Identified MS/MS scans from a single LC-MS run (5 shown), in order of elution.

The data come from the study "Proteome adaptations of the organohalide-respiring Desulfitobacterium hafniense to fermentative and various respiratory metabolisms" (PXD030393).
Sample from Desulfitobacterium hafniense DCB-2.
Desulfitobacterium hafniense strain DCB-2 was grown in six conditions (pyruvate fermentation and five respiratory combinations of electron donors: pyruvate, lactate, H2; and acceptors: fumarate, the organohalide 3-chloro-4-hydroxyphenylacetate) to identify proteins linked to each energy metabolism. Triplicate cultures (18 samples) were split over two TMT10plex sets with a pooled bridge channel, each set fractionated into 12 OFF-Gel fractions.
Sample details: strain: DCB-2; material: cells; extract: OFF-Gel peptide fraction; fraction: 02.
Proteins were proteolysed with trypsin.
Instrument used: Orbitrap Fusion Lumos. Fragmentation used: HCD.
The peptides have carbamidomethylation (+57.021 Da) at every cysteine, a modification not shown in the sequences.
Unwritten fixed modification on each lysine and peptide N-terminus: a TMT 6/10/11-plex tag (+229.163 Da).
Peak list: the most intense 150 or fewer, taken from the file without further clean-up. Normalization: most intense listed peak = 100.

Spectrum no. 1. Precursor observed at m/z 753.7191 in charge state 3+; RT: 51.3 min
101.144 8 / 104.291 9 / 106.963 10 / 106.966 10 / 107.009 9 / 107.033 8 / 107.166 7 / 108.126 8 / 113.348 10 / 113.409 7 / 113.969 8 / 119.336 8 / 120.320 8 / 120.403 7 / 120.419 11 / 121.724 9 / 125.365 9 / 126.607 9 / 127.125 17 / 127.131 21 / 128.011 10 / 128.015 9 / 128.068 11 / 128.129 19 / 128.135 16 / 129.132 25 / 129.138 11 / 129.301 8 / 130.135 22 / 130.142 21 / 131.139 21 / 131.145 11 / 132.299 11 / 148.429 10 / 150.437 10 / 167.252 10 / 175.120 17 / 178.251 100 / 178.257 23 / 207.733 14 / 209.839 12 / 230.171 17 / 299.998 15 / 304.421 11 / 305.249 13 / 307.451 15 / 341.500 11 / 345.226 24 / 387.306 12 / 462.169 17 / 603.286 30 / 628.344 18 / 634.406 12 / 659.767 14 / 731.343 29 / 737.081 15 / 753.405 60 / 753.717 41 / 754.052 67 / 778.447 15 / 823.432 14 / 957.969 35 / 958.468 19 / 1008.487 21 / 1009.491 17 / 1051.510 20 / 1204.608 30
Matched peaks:
y1 +R 175.120
y3 +IG 345.226
y6 +GPQ[+0.9840] 628.344
y9 +HNE 1008.487
y11 +PV 1204.608
b3 +DEE 603.286
b4 +Q 731.343
b15++ 957.969
parent+++ 753.717
tag ion 230.171
reporter ion 127.125
reporter ion 127.131
reporter ion 128.129
reporter ion 128.135
reporter ion 129.132
reporter ion 129.138
reporter ion 130.135
reporter ion 130.142
reporter ion 131.139
reporter ion 131.145
parent+++ isotope 754.052
b15++ isotope 958.468
y9 isotope 1009.491
Peptide call: DEEQPARPVHNEGPQ[+0.9840]IGR
Reliability: fairly confident, 85%
Theoretical neutral mass: 2258.1243 Da
Cleavages seen: 7 of 17
Order not fixed by the main ion series: D1-E3, P5-R7, P8-V9, H10-E12, G13-Q15, I16-G17

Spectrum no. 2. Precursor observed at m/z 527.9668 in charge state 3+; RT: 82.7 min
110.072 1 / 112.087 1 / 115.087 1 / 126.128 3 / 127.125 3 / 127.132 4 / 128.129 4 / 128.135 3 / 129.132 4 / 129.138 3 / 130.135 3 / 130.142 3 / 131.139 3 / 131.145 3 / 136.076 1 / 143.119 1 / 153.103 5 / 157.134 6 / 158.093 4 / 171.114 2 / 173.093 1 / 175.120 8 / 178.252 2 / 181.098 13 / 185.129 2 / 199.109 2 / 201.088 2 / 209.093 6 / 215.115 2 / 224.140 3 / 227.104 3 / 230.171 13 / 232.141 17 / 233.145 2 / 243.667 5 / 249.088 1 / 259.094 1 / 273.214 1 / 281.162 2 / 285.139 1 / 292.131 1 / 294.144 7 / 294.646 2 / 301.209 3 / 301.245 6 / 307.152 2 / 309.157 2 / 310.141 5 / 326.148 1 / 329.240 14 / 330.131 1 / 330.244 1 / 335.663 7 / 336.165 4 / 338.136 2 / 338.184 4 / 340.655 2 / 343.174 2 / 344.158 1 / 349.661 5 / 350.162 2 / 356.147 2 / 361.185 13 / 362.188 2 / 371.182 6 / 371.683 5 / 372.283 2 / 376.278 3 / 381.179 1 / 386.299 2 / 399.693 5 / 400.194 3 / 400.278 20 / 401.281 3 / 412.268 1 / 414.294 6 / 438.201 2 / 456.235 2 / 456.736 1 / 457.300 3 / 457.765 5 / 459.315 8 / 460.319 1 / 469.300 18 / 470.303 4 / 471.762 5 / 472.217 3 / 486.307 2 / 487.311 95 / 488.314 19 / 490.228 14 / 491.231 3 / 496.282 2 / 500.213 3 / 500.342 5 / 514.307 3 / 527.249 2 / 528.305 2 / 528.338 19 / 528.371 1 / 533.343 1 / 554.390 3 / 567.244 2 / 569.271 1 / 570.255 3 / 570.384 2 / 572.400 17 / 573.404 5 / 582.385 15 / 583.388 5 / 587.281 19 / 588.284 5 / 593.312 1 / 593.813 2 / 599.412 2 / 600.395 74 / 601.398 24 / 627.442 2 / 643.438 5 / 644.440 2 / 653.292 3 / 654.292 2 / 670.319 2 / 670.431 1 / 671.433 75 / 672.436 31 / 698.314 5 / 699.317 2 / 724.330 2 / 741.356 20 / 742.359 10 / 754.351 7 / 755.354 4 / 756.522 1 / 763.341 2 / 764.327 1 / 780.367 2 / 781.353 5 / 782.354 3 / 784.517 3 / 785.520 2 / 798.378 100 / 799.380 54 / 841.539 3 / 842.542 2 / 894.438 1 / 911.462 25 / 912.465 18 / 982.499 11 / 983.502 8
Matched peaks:
y1 +R 175.120
y2 +G 232.141
y3 +E 361.185
y3++ 181.098
y4 +E 490.228
y5 +P 587.281
y5++ 294.144
y6 +T[-18.0106] 670.319
y6++ 335.663
y7 +A 741.356
y7++ 371.182
y8 +G 798.378
y8++ 399.693
y9 +L 911.462
y9++ 456.235
y10 +A 982.499
b1 +V 329.240
b2 +A 400.278
b3 +S 487.311
b4 +I 600.395
b5 +A 671.433
b6 +L 784.517
b7 +G 841.539
y1-NH3 158.093
y2-NH3 215.115
y3-H2O 343.174
y3-NH3 344.158
y4-H2O 472.217
y5-H2O 569.271
y5-NH3 570.255
y5-H2O++ 285.139
y6-NH3 653.292
y7-NH3 724.330
y8-H2O 780.367
y8-NH3 781.353
y9-NH3 894.438
b3-H2O 469.300
b4-H2O 582.385
a1 301.245
a2 372.283
a3 459.315
a4 572.400
a5 643.438
a6 756.522
internal LG-CO 143.119
internal IA-CO 157.134
internal LG 171.114
internal IA 185.129
internal PE-CO 199.109
internal PE-H2O 209.093
internal PE 227.104
internal EE 259.094
internal T[-18.0106]PE-H2O 292.131
internal GAT[-18.0106]P 309.157
internal T[-18.0106]PE 310.141
internal PEE-H2O 338.136
internal PEE 356.147
internal AT[-18.0106]PE 381.179
immonium R-NH3 112.087
tag ion 230.171
reporter ion 126.128
reporter ion 127.125
reporter ion 127.132
reporter ion 128.129
reporter ion 128.135
reporter ion 129.132
reporter ion 129.138
reporter ion 130.135
reporter ion 130.142
reporter ion 131.139
reporter ion 131.145
y2 isotope 233.145
y5++ isotope 294.646
b1 isotope 330.244
y6++ isotope 336.165
y3 isotope 362.188
y7++ isotope 371.683
y8++ isotope 400.194
b2 isotope 401.281
y9++ isotope 456.736
a3 isotope 460.319
b3-H2O isotope 470.303
b3 isotope 488.314
y4 isotope 491.231
a4 isotope 573.404
b4-H2O isotope 583.388
y5 isotope 588.284
b4 isotope 601.398
a5 isotope 644.440
y6-NH3 isotope 654.292
b5 isotope 672.436
y7 isotope 742.359
y8-NH3 isotope 782.354
b6 isotope 785.520
y8 isotope 799.380
b7 isotope 842.542
y9 isotope 912.465
y10 isotope 983.502
Peptide call: VASIALGAT[-18.0106]PEEGR
Reliability: fairly confident, 90%
Theoretical neutral mass: 1580.8725 Da
Cleavages seen: 13 of 13
Order not fixed by the main ion series: none

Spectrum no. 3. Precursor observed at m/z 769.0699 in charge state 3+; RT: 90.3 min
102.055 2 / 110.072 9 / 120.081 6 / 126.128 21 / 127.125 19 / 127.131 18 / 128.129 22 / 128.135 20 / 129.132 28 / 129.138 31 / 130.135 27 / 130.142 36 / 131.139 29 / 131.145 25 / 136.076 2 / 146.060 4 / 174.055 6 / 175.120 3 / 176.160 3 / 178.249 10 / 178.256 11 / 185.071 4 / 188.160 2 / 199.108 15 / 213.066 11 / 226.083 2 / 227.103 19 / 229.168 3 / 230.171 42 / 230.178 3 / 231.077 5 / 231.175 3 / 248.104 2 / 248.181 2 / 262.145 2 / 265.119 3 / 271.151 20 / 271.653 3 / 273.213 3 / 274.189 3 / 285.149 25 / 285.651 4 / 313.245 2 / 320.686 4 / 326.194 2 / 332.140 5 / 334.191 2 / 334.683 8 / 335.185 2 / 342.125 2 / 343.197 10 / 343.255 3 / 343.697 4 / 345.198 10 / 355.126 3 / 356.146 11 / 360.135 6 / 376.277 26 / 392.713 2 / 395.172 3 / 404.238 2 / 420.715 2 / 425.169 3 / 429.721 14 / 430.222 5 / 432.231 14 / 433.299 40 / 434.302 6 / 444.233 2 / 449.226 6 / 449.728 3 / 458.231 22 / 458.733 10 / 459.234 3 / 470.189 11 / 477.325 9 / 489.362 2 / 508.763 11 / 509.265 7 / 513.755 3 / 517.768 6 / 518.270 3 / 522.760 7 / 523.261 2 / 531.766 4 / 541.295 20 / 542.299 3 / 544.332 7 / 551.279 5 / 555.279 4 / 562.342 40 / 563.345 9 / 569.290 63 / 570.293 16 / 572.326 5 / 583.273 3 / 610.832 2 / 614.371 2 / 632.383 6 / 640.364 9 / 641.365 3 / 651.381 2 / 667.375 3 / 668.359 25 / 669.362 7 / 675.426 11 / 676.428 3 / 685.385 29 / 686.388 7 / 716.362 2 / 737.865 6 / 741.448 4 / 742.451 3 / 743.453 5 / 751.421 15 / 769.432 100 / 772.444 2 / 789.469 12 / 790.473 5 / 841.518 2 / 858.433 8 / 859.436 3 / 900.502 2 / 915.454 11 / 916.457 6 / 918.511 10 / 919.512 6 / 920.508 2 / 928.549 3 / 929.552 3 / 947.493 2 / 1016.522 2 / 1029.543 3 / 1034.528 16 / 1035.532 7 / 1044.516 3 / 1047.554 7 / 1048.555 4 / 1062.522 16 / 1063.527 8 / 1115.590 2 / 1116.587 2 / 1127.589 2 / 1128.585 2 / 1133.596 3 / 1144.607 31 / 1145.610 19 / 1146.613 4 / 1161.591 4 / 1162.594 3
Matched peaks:
y1 +K 376.277
y2 +G 433.299
y3 +E 562.342
y4 +I 675.426
y5 +N 789.469
y6 +E 918.511
y7 +E 1047.554
y8 +P 1144.607
b1 +D 345.198
b2 +S 432.231
b3 +H 569.290
b3++ 285.149
b4 +V 668.359
b4++ 334.683
b5 +W[+3.9949] 858.433
b5++ 429.721
b6 +G 915.454
b6++ 458.231
b7 +F 1062.522
b7++ 531.766
b8 +V 1161.591
y3-H2O 544.332
y5-NH3 772.444
y6-H2O 900.502
y7-H2O 1029.543
y8-NH3 1127.589
b3-H2O 551.279
b5-H2O++ 420.715
b6-H2O++ 449.226
b7-H2O 1044.516
b7-H2O++ 522.760
a2 404.238
a3 541.295
a4 640.364
a7 1034.528
a8 1133.596
internal PE-CO 199.108
internal PE 227.103
internal W[+3.9949]G 248.104
internal PEE 356.146
internal W[+3.9949]GF 395.172
internal PEEN 470.189
internal PEENI 583.273
immonium E 102.055
immonium H 110.072
immonium F 120.081
tag ion 230.171
reporter ion 126.128
reporter ion 127.125
reporter ion 127.131
reporter ion 128.129
reporter ion 128.135
reporter ion 129.132
reporter ion 129.138
reporter ion 130.135
reporter ion 130.142
reporter ion 131.139
reporter ion 131.145
tag ion isotope 231.175
b3++ isotope 285.651
b4++ isotope 335.185
b5++ isotope 430.222
y2 isotope 434.302
b6-H2O++ isotope 449.728
b6++ isotope 458.733
b6++ 2nd isotope 459.234
b7-H2O++ isotope 523.261
a3 isotope 542.299
y3 isotope 563.345
b3 isotope 570.293
a4 isotope 641.365
b4 isotope 669.362
y4 isotope 676.428
y5 isotope 790.473
b5 isotope 859.436
b6 isotope 916.457
y6 isotope 919.512
y6 2nd isotope 920.508
a7 isotope 1035.532
y7 isotope 1048.555
b7 isotope 1063.527
y8-NH3 isotope 1128.585
y8 isotope 1145.610
y8 2nd isotope 1146.613
b8 isotope 1162.594
Peptide call: DSHVW[+3.9949]GFVPEENIEGK
Reliability: fairly confident, 90%
Theoretical neutral mass: 2304.1792 Da
Cleavages seen: 15 of 15
Order not fixed by the main ion series: none

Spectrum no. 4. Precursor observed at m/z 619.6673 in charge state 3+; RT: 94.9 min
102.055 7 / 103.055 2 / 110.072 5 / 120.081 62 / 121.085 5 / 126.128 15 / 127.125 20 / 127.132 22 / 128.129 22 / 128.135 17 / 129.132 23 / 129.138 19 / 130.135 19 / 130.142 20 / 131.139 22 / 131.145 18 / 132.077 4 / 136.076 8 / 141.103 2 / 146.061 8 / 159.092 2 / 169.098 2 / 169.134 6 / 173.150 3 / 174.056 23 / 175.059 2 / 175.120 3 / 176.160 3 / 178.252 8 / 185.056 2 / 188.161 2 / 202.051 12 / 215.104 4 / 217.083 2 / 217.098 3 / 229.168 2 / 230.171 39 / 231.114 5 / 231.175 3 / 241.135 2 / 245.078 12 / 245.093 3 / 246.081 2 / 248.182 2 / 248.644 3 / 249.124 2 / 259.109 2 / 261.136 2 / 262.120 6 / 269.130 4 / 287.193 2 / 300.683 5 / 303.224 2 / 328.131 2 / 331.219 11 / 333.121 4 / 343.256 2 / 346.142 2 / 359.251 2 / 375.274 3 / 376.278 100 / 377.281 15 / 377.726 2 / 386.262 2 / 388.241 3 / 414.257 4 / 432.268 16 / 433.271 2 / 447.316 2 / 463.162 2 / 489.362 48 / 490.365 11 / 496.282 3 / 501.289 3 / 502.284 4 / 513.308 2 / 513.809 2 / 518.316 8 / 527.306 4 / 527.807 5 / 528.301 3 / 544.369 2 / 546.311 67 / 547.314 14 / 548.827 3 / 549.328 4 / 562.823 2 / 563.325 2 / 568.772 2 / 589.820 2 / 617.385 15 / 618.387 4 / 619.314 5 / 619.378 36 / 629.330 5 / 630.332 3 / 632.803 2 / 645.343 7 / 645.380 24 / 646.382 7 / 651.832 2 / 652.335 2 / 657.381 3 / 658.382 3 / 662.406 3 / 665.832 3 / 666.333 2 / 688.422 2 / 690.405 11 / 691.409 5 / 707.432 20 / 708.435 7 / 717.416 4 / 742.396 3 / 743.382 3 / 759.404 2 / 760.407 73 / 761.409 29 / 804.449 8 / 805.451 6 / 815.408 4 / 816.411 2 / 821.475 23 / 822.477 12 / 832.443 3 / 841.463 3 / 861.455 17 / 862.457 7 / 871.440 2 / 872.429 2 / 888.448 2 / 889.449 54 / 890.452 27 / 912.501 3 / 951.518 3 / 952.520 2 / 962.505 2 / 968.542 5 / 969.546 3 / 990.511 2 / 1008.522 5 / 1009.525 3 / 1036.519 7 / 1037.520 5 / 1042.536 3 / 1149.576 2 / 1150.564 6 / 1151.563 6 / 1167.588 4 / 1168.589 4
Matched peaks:
y1 +K 376.278
y2 +L 489.362
y3 +W[+31.9898] 707.432
y4 +N 821.475
y5 +F 968.542
b1 +T 331.219
b2 +T 432.268
b3 +N 546.311
b4 +V 645.380
b5 +D 760.407
b6 +E 889.449
b7 +F 1036.519
b8 +N 1150.564
y1-NH3 359.251
y3-NH3 690.405
y4-NH3 804.449
y5-NH3 951.518
b2-H2O 414.257
b3-H2O 528.301
b5-H2O 742.396
b5-NH3 743.382
b6-H2O 871.440
b6-NH3 872.429
a1 303.224
a3 518.316
a4 617.385
a6 861.455
a7 1008.522
internal VD 215.104
internal DE-CO 217.083
internal DE 245.078
internal FN 262.120
internal NW[+31.9898] 333.121
immonium E 102.055
immonium F 120.081
immonium W 159.092
tag ion 230.171
reporter ion 126.128
reporter ion 127.125
reporter ion 127.132
reporter ion 128.129
reporter ion 128.135
reporter ion 129.132
reporter ion 129.138
reporter ion 130.135
reporter ion 130.142
reporter ion 131.139
reporter ion 131.145
immonium F isotope 121.085
tag ion isotope 231.175
internal DE isotope 246.081
y1 isotope 377.281
b2 isotope 433.271
y2 isotope 490.365
b3 isotope 547.314
a4 isotope 618.387
b4 isotope 646.382
y3-NH3 isotope 691.409
y3 isotope 708.435
b5 isotope 761.409
y4-NH3 isotope 805.451
y4 isotope 822.477
a6 isotope 862.457
b6 isotope 890.452
y5-NH3 isotope 952.520
y5 isotope 969.546
a7 isotope 1009.525
b7 isotope 1037.520
b8 isotope 1151.563
Peptide call: TTNVDEFNW[+31.9898]LK
Reliability: fairly confident, 90%
Theoretical neutral mass: 1855.9722 Da
Cleavages seen: 10 of 10
Order not fixed by the main ion series: none

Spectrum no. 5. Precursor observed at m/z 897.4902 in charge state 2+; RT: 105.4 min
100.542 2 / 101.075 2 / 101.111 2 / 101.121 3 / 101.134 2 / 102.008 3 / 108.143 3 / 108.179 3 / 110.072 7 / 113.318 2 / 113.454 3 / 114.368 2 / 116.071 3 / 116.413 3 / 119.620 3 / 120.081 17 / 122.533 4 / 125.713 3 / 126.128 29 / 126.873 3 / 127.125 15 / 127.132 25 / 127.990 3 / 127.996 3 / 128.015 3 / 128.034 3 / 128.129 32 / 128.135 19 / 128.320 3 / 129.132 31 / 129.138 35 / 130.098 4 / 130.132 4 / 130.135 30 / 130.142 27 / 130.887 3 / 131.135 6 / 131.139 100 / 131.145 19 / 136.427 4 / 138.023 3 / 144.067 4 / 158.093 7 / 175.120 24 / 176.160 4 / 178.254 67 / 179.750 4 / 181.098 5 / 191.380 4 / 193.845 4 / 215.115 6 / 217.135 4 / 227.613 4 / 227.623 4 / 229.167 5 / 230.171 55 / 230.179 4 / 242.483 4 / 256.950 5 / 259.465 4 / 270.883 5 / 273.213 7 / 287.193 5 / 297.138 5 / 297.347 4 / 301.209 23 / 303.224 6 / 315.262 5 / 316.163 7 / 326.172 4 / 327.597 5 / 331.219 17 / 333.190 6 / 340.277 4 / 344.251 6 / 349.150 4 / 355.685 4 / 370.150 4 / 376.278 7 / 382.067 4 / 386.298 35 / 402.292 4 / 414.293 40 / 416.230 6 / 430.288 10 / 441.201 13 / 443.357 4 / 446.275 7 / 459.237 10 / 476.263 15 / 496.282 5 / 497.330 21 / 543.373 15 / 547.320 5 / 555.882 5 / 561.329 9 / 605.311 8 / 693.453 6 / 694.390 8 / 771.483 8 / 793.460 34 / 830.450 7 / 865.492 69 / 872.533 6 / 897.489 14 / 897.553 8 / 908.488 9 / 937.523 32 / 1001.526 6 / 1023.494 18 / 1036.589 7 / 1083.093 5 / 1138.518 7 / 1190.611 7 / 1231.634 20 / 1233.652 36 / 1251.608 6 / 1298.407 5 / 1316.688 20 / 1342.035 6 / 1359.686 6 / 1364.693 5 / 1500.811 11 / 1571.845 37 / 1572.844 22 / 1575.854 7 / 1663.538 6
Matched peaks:
y1 +R 175.120
y4 +PFG 476.263
y5 +E 605.311
y8 +TVW[+31.9898] 1023.494
y9 +D 1138.518
y10 +I 1251.608
y11 +L 1364.693
b1 +T 331.219
b2 +V 430.288
b3 +L 543.373
b5 +ID 771.483
b6 +T 872.533
y1-NH3 158.093
y2-NH3 215.115
y4-NH3 459.237
a1 303.224
a2 402.292
parent++ 897.489
immonium F 120.081
tag ion 230.171
reporter ion 126.128
reporter ion 127.125
reporter ion 127.132
reporter ion 128.129
reporter ion 128.135
reporter ion 129.132
reporter ion 129.138
reporter ion 130.132
reporter ion 130.135
reporter ion 130.142
reporter ion 131.135
reporter ion 131.139
reporter ion 131.145
Peptide call: TVLIDTVW[+31.9898]EPFGR
Reliability: fairly confident, 85%
Theoretical neutral mass: 1792.9562 Da
Cleavages seen: 9 of 12
Order not fixed by the main ion series: V7-W8, P10-G12